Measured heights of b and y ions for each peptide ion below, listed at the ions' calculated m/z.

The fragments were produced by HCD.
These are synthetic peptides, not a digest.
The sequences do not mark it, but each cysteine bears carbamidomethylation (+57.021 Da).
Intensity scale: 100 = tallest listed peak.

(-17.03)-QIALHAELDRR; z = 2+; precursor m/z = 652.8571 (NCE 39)
[175.119,100] = y1
[225.123,4] = b2
[296.160,13] = b3
[331.220,47] = y2
[380.209,3] = y6^2
[409.245,2] = b4
[446.247,2] = y3
[448.738,18] = y7^2
[505.281,7] = y8^2
[540.799,4] = y9^2
[546.303,41] = b5
[559.331,3] = y4
[617.341,17] = b6
[688.374,2] = y5
[746.383,14] = b7
[759.411,6] = y6
[859.467,3] = b8
[896.470,3] = y7
[974.494,10] = b9
[1130.595,3] = b10

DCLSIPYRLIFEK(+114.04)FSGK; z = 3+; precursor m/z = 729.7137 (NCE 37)
[147.113,12] = y1
[204.134,28] = y2
[276.065,100] = b2
[291.166,46] = y3
[389.149,13] = b3
[438.235,30] = y4
[476.181,9] = b4
[669.880,2] = y10^2
[680.373,17] = y5
[751.412,3] = y11^2
[799.938,91] = y12^2
[809.415,10] = y6
[856.480,18] = y13^2
[899.996,49] = y14^2
[1005.482,2] = b8
[1069.568,3] = y8
[1118.566,2] = b9
[1182.652,4] = y9
[1338.753,2] = y10
[1598.869,9] = y12

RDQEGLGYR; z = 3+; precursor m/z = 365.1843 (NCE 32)
[175.119,44] = y1
[200.601,3] = b3^2
[254.648,1] = y4^2
[265.122,4] = b4^2
[272.135,44] = b2
[338.182,11] = y2
[395.204,100] = y3
[400.194,52] = b3
[508.288,20] = y4
[529.237,20] = b4
[565.309,20] = y5
[586.258,49] = b5
[694.352,2] = y6

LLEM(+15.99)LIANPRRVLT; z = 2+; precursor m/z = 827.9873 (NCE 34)
[227.175,100] = b2
[356.218,45] = b3
[488.319,27] = y4
[503.253,27] = b4
[520.322,9] = y9^2
[576.864,27] = y10^2
[650.382,18] = y11^2
[741.473,18] = y6
[768.458,18] = b13^2
[926.553,9] = y8

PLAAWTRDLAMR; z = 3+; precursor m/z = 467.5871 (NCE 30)
[175.119,7] = y1
[211.144,10] = b2
[282.181,3] = b3
[431.732,2] = y7^2
[490.281,7] = y4
[524.771,6] = y8^2
[560.290,14] = y9^2
[595.809,100] = y10^2
[605.308,2] = y5
[652.351,65] = y11^2

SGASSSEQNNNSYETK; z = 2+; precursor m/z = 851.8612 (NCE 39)
[145.061,100] = b2
[147.113,32] = y1
[216.098,81] = b3
[248.160,83] = y2
[303.130,21] = b4
[377.203,26] = y3
[390.162,5] = b5
[540.266,40] = y4
[606.237,2] = b7
[627.298,42] = y5
[741.341,24] = y6
[855.384,20] = y7
[969.427,31] = y8
[1097.486,13] = y9
[1226.528,7] = y10
[1313.560,7] = y11
[1400.592,5] = y12

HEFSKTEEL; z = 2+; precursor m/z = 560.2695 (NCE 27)
[132.102,11] = y1
[261.145,10] = y2
[267.109,100] = b2
[365.680,4] = b6^2
[390.187,5] = y3
[414.177,16] = b3
[430.201,18] = b7^2
[491.235,4] = y4
[494.722,66] = b8^2
[501.209,12] = b4
[619.330,9] = y5
[629.304,20] = b5
[706.362,18] = y6
[730.352,7] = b6
[853.430,77] = y7
[859.394,18] = b7
[982.473,50] = y8
[988.437,6] = b8

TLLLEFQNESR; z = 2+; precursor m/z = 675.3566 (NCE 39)
[175.119,20] = y1
[215.139,100] = b2
[262.151,24] = y2
[328.223,21] = b3
[391.194,6] = y3
[505.237,12] = y4
[633.295,14] = y5
[780.363,53] = y6
[909.406,55] = y7
[1022.490,52] = y8
[1135.574,29] = y9

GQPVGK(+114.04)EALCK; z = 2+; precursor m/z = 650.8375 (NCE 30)
[147.113,2] = y1
[186.087,18] = b2
[283.140,2] = b3
[307.143,6] = y2
[382.208,1] = b4
[420.228,2] = y3
[491.265,3] = y4
[509.771,2] = y8^2
[558.298,100] = y9^2
[620.307,4] = y5
[862.445,2] = y6
[919.467,24] = y7
[1018.535,5] = y8
[1115.588,33] = y9

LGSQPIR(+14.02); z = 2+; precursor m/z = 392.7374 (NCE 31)
[171.113,25] = b2
[189.135,25] = y1
[258.145,4] = b3
[302.219,3] = y2
[399.271,100] = y3
[527.330,10] = y4
[614.362,32] = y5
[671.383,86] = y6